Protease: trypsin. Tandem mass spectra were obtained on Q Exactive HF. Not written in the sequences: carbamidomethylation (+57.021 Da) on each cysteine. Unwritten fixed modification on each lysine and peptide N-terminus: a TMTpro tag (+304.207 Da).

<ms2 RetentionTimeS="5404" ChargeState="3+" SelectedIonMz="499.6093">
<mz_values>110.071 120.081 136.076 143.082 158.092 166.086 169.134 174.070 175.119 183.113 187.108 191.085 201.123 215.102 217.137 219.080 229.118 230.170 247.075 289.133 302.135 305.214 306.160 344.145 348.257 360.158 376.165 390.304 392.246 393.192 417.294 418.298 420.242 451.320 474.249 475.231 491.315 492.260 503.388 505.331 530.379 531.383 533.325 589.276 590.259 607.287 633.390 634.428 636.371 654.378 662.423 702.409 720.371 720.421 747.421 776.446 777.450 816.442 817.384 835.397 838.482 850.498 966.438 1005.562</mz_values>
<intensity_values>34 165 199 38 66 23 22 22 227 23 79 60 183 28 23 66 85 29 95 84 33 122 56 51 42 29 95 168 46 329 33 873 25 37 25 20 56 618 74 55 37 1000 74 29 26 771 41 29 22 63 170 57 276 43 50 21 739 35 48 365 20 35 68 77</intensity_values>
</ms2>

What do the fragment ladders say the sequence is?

Precursor record: m/z 499.6093 | charge 3+ | neutral mass 1495.806 Da.

y series, C-terminal residue first, counted from water plus a proton (19.018):
y1 175.119: +156.101 = R
y2 306.160: +131.041 = M
y3 393.192: +87.032 = S
y4 492.260: +99.068 = V
y5 607.287: +115.027 = D
y6 720.371: +113.084 = L/I
y7 835.397: +115.026 = D
y8 966.438: +131.041 = M
Delta (MH+ - last y): 530.38 = tentatively L/I + L/I, after taking off the terminal +304.21

b series, reading in from the N-terminus, initial value a proton (1.007):
b1 418.298: +417.291 = L/I with the terminal +304.21
b2 531.383: +113.085 = L/I
b3 662.423: +131.040 = M
b4 777.450: +115.027 = D
b6 1005.562: +228.112 = perhaps D + L/I, or E + V, or M + P (order unknown)

The sequence assigned to this spectrum is LLMDLDVSMR, and its computed mass is 1495.806 Da. Telling L from I takes more than these masses.

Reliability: firm, 99%
Peak identities:
y1-NH3	158.092
y1	175.119
internal VS	187.108
internal SM-CO	191.085
internal DL-CO	201.123
internal DV	215.102
internal SM	219.080
internal DL	229.118
internal MD	247.075
y2-NH3	289.133
internal DVS	302.135
cleaved tag	305.214
y2	306.160
internal DLD	344.145
internal LMD	360.158
y3-NH3	376.165
a1	390.304
y3	393.192
b1	418.298
y4-H2O	474.249
y4-NH3	475.231
y4	492.260
a2	503.388
b2	531.383
y5-H2O	589.276
y5-NH3	590.259
y5	607.287
a3	634.428
b3	662.423
y6	720.371
b4	777.450
y7-H2O	817.384
y7	835.397
y8	966.438
b6	1005.562